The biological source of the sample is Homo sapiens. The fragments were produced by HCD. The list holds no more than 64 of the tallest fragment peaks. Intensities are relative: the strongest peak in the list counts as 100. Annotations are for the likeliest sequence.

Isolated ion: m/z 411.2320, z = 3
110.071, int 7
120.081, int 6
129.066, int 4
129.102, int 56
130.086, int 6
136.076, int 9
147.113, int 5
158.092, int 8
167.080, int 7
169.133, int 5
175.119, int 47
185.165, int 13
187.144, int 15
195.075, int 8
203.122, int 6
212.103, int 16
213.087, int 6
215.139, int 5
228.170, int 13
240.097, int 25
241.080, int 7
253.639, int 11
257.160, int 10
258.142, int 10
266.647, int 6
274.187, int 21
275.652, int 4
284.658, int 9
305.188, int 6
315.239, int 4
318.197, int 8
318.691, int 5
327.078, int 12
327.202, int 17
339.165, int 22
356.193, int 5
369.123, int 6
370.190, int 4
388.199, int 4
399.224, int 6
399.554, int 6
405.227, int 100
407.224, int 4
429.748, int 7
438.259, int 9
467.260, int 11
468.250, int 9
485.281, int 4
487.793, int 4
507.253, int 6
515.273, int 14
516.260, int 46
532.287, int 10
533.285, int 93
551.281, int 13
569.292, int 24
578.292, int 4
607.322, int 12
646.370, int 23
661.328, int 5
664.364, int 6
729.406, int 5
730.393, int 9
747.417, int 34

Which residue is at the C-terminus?
R, arginine.

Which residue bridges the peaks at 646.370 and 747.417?
The spacing of 101.047 matches threonine (T), whose residue mass is 101.048.

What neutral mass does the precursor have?
The calculation (m/z − 1.00728) × 3 returns 1230.674 Da.

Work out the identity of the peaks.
[(175.119, "y1"), (274.187, "y2"), (405.227, "y3"), (533.285, "y4"), (646.370, "y5"), (747.417, "y6"), (438.259, "y7(2+)"), (158.092, "y1-17"), (257.160, "y2-17"), (388.199, "y3-17"), (515.273, "y4-18"), (516.260, "y4-17"), (729.406, "y6-18"), (730.393, "y6-17"), (429.748, "y7-17(2+)"), (339.165, "b3-18"), (467.260, "b4-18"), (468.250, "b4-17"), (569.292, "b5-17"), (284.658, "b5-18(2+)"), (187.144, "int. TI-28"), (215.139, "int. TI")]

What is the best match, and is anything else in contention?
{"DIQKTIQMVR": "very high"}

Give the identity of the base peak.
What appears at m/z 405.227 is y3, namely the last 3 residues (MVR), charge 1+.

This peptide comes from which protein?
Tyrosine-protein phosphatase non-receptor type 6 (PTPN6, P29350), residues 483 to 492.

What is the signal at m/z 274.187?
The peak at m/z 274.187 is the ion y2, which here means the last 2 residues (VR), charge 1+.